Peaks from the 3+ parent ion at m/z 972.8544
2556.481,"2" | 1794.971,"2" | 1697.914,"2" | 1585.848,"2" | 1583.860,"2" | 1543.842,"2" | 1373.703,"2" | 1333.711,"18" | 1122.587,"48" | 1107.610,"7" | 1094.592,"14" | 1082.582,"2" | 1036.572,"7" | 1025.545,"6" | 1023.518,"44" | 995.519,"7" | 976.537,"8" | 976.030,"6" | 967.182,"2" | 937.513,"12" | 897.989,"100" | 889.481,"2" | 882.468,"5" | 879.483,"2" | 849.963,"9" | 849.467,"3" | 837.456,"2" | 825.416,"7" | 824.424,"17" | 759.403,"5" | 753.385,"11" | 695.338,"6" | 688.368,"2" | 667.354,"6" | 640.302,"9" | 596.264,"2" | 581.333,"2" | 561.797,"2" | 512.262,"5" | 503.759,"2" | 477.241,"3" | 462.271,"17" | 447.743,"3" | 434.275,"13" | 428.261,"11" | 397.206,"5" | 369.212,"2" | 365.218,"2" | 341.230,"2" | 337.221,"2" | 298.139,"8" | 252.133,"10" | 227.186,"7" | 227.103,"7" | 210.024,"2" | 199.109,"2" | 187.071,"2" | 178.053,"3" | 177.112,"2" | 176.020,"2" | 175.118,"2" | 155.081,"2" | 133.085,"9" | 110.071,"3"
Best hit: RLASPPSQGEVPPGPLPEAVLALYNSTR
How sure: confident
Modifications: none
Formula: C130H210N36O40
Calculated mass: 2915.5505 Da
Explained intensity: 80%
Bonds covered: 17 of 27
Taxon: Homo sapiens
Measured neutral mass: 2915.541 Da
Identified fragments:
- int. PG, 155.081
- y_1, 175.118
- int. GE, 187.071
- int. PE-CO, 199.109
- int. PE, 227.103
- int. PPG, 252.133
- int. PEA, 298.139
- b_3, 341.230
- int. PGPL, 365.218
- int. LASP, 369.212
- int. PEAV, 397.206
- b_4, 428.261
- b_9 2+, 447.743
- int. PPGPL, 462.271
- y_4, 477.241
- b_10 2+, 512.262
- b_11 2+, 561.797
- int. PPSQGE, 596.264
- y_5, 640.302
- y_12 2+, 667.354
- y_6, 753.385
- y_7, 824.424
- b_8, 837.456
- y_16 2+, 849.467
- y_17-NH3 2+, 889.481
- y_17 2+, 897.989
- y_8, 937.513
- prec-NH3 3+, 967.182
- a_10, 995.519
- b_10, 1023.518
- y_9, 1036.572
- b_22 2+, 1082.582
- a_11, 1094.592
- y_10, 1107.610
- b_11, 1122.587
- y_12, 1333.711
- b_14, 1373.703
- y_14, 1543.842
- b_16, 1583.860
- y_16, 1697.914
- y_17, 1794.971

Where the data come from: The sample is from Homo sapiens. Recorded for this sample: material: recombinant latency-associated peptide of TGF-beta1. Tandem mass spectra were obtained by HCD.